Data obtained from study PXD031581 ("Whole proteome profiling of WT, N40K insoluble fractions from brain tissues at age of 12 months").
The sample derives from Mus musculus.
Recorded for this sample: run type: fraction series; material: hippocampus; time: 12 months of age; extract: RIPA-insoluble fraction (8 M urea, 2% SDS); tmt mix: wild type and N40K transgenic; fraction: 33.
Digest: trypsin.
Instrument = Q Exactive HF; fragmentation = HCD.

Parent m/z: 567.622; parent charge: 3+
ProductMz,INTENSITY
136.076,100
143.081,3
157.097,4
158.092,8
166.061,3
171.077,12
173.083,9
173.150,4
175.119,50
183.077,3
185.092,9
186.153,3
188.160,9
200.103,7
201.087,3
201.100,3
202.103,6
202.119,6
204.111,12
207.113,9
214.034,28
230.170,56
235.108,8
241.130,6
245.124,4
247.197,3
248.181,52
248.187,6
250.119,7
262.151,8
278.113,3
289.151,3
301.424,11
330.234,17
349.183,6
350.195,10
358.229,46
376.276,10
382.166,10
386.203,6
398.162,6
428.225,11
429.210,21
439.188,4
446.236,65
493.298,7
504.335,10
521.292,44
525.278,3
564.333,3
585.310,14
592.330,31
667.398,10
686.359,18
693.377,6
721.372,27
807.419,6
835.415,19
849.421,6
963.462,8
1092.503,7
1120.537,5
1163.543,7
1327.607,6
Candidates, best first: {"[TMT6plex]-QYAENYTRPSSR": "secure"}
Monoisotopic mass: 1699.8481 Da | Matched intensity: 71% | Bond coverage: 9 of 11 | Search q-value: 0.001 | Order not shown by the fragments: Y6-R8
Peak annotations: immonium Y (136.08), int. PS-CO (157.10), y1-NH3 (158.09), y1 (175.12), int. AE-H2O (183.08), int. PS (185.09), int. AE (201.09), int. YA-CO (207.11), whole tag (230.17), int. YA (235.11), y2-NH3 (245.12), int. NY-CO (250.12), y2 (262.15), int. NY (278.11), a1 (330.23), y3 (349.18), b1 (358.23), y4-H2O (428.23), y4-NH3 (429.21), y4 (446.24), a2 (493.30), b2 (521.29), a3 (564.33), y5-NH3 (585.31), b3 (592.33), y6-NH3 (686.36), a4 (693.38), b4 (721.37), a5 (807.42), b5 (835.42), y7-NH3 (849.42), y8-NH3 (963.46), y9-NH3 (1092.50), y10-NH3 (1163.54)